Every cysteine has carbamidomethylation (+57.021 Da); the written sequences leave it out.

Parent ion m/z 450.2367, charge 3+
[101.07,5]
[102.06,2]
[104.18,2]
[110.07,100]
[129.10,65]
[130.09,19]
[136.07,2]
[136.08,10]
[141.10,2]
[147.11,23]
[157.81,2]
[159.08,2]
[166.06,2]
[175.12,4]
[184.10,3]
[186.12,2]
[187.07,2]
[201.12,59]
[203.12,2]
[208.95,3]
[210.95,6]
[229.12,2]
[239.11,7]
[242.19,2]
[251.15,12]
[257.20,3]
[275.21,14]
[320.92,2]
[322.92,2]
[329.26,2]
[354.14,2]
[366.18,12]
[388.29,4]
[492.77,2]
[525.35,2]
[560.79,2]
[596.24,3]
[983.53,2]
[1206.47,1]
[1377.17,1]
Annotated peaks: 147.11 y1, 275.21 y2, 388.29 y3, 525.35 y4, 983.53 y8, 560.79 y9^2, 229.12 b2, 366.18 b3, 129.10 y1-H2O, 130.09 y1-NH3, 257.20 y2-H2O, 201.12 a2, 239.11 internal-HT, 242.19 internal-LK, 251.15 internal-LH, 354.14 internal-HTD, 101.07 immonium Q, 110.07 immonium H
Leading candidate: DLHTDNQHLKK
Confidence: confident
PTMs: none
Precursor error: -0.9 ppm
Matched intensity: 85%
Bonds covered: 6 of 10
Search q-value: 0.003
From protein: CDK5 regulatory subunit-associated protein 2 (Cdk5rap2, Q8K389)
Location: 661-671
Organism: Mus musculus
Observed mass: 1347.688 Da
Order not shown by the fragments: D1-L2, T4-Q7

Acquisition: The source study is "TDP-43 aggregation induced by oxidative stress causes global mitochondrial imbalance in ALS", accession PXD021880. The sample was sourced from Mus musculus. Cleavage enzyme: trypsin. These spectra were measured on Q Exactive HF. Multiply charged fragments may be listed at their singly charged m/z, since the data were charge-deconvoluted.